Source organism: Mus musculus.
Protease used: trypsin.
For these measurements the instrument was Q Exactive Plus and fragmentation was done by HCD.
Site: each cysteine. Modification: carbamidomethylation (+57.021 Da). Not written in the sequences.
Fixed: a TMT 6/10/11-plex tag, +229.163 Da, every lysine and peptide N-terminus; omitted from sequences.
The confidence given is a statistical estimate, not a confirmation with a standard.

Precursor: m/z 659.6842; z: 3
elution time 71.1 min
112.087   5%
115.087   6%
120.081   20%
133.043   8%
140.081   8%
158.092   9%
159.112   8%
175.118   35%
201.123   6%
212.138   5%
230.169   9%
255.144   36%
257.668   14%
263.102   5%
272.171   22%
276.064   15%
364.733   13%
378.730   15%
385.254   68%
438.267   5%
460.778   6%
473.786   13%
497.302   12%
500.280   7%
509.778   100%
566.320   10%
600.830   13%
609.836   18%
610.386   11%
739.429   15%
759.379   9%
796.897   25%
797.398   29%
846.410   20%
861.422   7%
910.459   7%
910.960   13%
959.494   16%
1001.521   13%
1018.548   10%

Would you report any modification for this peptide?
None.

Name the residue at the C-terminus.
It is arginine (R).

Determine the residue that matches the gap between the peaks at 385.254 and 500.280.
The residue mass of aspartate (D) is 115.027, which matches the gap of 115.026.

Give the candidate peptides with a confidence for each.
QRLEFDISVCDLPR, firm, 99%

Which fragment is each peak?
Imm-R-NH3 at 112.087 | Imm-F at 120.081 | Imm-C(cam) at 133.043 | y1-NH3 at 158.092 | y1 at 175.118 | internal IS at 201.123 | whole tag at 230.169 | y2-NH3 at 255.144 | b2^2+ at 257.668 | internal FD at 263.102 | y2 at 272.171 | internal CD at 276.064 | b4^2+ at 378.730 | y3 at 385.254 | b2-NH3 at 497.302 | y4 at 500.280 | b6^2+ at 509.778 | b7^2+ at 566.320 | b8-H2O^2+ at 600.830 | b8^2+ at 609.836 | b3-NH3 at 610.386 | b4-NH3 at 739.429 | y6 at 759.379 | b11^2+ at 796.897 | b11^2+ 13C at 797.398 | y7 at 846.410 | y8 at 959.494 | b6-NH3 at 1001.521 | b6 at 1018.548

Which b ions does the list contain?
b2, b4, b6, b7, b8 and b11.

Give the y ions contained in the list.
y1, y2, y3, y4, y6, y7 and y8.

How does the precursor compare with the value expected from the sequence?
The mass error is -2.3 ppm, as the calculated m/z is 659.6857.